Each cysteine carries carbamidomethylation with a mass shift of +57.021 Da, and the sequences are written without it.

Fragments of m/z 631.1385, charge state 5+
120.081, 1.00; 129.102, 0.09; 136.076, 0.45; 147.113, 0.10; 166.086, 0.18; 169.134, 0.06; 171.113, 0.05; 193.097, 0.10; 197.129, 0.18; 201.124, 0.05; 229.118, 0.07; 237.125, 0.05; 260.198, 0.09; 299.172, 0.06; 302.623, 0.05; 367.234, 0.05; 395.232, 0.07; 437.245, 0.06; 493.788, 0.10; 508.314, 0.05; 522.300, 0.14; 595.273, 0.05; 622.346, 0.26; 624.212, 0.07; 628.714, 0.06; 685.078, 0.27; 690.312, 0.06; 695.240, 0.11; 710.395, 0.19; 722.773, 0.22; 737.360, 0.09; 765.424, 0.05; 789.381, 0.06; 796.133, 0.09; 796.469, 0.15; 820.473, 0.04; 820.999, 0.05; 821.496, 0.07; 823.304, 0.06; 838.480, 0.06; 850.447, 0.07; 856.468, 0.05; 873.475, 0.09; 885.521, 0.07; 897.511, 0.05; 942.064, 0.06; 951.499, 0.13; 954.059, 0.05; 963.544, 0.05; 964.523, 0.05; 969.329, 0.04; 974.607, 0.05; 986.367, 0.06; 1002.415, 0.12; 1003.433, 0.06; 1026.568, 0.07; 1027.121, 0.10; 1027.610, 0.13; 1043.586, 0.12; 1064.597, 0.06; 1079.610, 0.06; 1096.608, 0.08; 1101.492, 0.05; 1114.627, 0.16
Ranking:
#1 YGNECAAGYLGLLEHVLVIIQKPTHDLK, probability 99%
PTMs: only the fixed ones
Chemical formula: C143H227N37O41S
Monoisotopic mass: 3150.6536 Da
Error: +0.8 ppm
Bonds covered: 14 of 27
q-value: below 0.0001
Measured neutral mass: 3150.656 Da
Residues whose order the peaks leave open: Y1-C5, G11-L12, H15-I19, I20-Q21, P23-D26
Fragment ions: 147.113 [y1]; 260.198 [y2]; 710.395 [y6]; 838.480 [y7]; 1079.610 [y9]; 820.999 [y14²⁺]; 885.521 [y15²⁺]; 942.064 [y16²⁺]; 1027.121 [y18²⁺]; 685.078 [y18³⁺]; 722.773 [y19³⁺]; 796.133 [y21³⁺]; 624.212 [b5]; 695.240 [b6]; 823.304 [b8]; 986.367 [b9]; 129.102 [y1-H2O]; 820.473 [y7-H2O]; 969.329 [b9-NH3]; 193.097 [a2]; 136.076 [immonium Y]; 796.469 [y21³⁺ M+1]; 821.496 [y14²⁺ M+1]
Probably mixed in: EADFVQVVEFMDEGFK/3 at m/z 630.63, with 595.273 [y5]; 690.312 [b6]; 789.381 [b7]; 1101.492 [y9]

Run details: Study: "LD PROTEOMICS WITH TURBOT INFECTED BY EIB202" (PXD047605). Sample source (organism): Scophthalmus maximus. Digest: trypsin. Fragmentation: HCD; instrument: Q Exactive HF.